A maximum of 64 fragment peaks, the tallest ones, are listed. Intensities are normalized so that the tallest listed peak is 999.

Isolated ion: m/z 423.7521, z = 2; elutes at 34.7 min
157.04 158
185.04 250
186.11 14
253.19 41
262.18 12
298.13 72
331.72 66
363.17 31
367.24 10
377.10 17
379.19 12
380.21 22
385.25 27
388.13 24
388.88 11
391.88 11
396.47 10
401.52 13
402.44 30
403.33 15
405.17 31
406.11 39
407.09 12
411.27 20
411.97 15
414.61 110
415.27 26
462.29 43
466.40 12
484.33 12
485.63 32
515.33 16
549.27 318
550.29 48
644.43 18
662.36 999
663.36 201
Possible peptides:
  ALLSVTDK (prob. 99%)
PTMs: none; Elemental formula: C37H67N9O13; Calculated mass: 845.4858 Da; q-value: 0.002; Precursor neutral mass: 845.490 Da; Order taken from the database: T6-K8
Fragment ions:
- 662.36: y6+
- 549.27: y5+
- 185.04: b2+
- 663.36: y6+ isotope
- 157.04: a2+
- 414.61: prec-H2O++
- 298.13: b3+
- 331.72: y6++
- 550.29: y5+ isotope
- 462.29: y4+
- 363.17: y3+
- 385.25: b4+
- 388.13: y7++

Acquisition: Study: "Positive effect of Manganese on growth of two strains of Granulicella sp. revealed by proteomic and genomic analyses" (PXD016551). The sample is from Granulicella sp. Proteins were cut into peptides with trypsin. Tandem mass spectra were obtained on LTQ Orbitrap Velos by means of CID fragmentation. Fragment masses are of low resolution, good to about 0.5 m/z.